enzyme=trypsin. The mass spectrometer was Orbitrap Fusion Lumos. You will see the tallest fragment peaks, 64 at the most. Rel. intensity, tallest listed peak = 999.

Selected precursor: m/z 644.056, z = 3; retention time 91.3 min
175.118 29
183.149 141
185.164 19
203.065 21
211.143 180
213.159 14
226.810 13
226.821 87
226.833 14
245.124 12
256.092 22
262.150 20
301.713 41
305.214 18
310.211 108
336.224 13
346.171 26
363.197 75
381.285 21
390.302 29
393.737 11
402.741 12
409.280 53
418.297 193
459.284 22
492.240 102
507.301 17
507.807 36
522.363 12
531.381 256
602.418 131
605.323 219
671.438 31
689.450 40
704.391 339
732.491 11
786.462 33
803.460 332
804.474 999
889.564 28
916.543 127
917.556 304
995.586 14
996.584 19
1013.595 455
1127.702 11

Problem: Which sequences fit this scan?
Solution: [+304.2071]-LLASDIPLVVIETSR (0.99)

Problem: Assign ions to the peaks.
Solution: y1 (175.12); y2 (262.15); y3 (363.20); y4 (492.24); y5 (605.32); y6 (704.39); y7 (803.46); y8 (916.54); y9 (1013.60); y9++ (507.30); b1 (418.30); b2 (531.38); b3 (602.42); b4 (689.45); b5 (804.47); b6 (917.56); b8 (1127.70); y2-NH3 (245.12); y3-NH3 (346.17); y9-H2O (995.59); b4-H2O (671.44); b5-H2O (786.46); a1 (390.30); a6 (889.56); internal IP-CO (183.15); internal LV-CO (185.16); internal SD (203.07); internal IP (211.14); internal LV (213.16); internal PLV (310.21); internal PLVV (409.28); internal PLVVI (522.36); tag ion (305.21)